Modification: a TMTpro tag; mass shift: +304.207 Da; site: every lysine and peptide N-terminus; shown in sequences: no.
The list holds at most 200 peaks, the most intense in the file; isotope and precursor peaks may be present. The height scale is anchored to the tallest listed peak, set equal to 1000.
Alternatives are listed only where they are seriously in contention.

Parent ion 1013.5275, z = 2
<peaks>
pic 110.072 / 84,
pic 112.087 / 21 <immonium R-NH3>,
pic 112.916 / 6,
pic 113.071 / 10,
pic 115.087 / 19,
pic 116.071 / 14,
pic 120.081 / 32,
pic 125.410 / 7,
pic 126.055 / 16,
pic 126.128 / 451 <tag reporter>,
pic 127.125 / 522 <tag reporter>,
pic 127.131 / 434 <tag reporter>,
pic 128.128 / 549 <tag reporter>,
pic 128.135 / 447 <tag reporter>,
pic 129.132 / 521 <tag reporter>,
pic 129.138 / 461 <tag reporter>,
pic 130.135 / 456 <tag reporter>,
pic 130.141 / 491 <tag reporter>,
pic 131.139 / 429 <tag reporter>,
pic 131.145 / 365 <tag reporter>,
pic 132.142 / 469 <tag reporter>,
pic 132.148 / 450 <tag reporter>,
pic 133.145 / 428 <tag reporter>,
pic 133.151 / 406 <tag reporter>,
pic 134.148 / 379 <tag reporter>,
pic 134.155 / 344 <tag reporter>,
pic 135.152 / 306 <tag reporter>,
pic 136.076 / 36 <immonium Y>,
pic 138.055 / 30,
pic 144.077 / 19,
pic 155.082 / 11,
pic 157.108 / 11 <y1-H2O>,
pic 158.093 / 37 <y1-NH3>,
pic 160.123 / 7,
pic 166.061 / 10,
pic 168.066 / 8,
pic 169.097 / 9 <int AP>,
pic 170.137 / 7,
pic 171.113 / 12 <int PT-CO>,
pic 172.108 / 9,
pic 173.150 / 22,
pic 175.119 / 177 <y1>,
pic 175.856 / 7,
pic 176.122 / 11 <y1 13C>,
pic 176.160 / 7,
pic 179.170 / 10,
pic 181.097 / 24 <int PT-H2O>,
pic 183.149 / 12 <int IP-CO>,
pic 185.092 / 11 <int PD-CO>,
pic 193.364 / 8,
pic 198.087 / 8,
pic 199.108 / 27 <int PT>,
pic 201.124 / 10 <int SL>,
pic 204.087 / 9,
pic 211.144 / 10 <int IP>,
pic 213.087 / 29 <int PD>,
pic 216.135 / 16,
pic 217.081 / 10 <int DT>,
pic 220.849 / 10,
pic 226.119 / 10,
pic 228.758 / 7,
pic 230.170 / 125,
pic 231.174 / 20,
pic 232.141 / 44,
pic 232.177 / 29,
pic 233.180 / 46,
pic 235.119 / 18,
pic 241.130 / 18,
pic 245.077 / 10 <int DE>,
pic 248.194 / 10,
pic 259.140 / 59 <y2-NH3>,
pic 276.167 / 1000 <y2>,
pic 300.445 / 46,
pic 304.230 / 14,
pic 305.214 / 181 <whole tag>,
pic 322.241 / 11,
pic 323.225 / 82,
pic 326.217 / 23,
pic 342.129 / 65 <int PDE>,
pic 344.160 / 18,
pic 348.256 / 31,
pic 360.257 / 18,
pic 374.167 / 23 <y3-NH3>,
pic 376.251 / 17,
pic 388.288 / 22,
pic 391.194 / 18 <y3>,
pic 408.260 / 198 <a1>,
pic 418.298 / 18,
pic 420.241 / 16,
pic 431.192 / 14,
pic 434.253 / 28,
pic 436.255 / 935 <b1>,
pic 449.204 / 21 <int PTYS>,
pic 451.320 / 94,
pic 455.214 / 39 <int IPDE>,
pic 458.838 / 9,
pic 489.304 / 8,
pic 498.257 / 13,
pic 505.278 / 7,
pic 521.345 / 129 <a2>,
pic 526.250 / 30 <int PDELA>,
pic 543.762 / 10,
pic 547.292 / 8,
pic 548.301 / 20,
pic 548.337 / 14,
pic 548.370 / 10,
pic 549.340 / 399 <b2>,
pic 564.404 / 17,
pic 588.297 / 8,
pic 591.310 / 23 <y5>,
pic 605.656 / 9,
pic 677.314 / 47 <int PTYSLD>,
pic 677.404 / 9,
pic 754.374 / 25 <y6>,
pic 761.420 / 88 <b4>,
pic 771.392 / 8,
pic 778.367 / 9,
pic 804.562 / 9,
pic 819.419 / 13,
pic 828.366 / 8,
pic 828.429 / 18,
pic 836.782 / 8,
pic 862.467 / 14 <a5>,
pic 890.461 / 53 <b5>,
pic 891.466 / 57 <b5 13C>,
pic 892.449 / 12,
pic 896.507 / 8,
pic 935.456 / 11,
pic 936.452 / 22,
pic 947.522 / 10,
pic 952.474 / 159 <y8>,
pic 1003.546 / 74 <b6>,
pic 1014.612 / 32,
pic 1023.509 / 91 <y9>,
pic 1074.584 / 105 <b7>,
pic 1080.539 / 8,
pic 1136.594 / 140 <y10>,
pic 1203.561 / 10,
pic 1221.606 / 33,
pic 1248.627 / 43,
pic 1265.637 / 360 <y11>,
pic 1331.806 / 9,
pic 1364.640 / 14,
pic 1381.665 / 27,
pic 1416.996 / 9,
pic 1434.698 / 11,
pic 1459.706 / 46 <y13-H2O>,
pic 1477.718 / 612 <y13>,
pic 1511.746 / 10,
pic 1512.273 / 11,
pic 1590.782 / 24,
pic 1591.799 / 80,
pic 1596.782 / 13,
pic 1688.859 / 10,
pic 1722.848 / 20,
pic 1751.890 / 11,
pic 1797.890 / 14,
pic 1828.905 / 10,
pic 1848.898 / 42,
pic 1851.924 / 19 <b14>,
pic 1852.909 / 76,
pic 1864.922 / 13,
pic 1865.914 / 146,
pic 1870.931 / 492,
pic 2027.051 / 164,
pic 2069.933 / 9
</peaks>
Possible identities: {"MIPDELAPTYSLDTR": "99%"}
Modifications: only the fixed ones
Molecular formula: C83[13C]7H145N19[15N]2O29S
Monoisotopic mass: 2025.0413 Da
Error: -0.4 ppm
Matched intensity: 83%
From protein: Echinoderm microtubule-associated protein-like 2 (EML2, O95834)
Protein positions: 33-47
Measured neutral mass: 2025.040 Da
Termini: one end was not made by the enzyme
Residues the ladder does not order: P3-D4, P8-T9, S11-L12

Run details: Source organism: Homo sapiens. The protein sample was treated with trypsin for digestion. Data were collected on Q Exactive HF-X. The software merged each recognised isotope cluster into one peak at charge 1.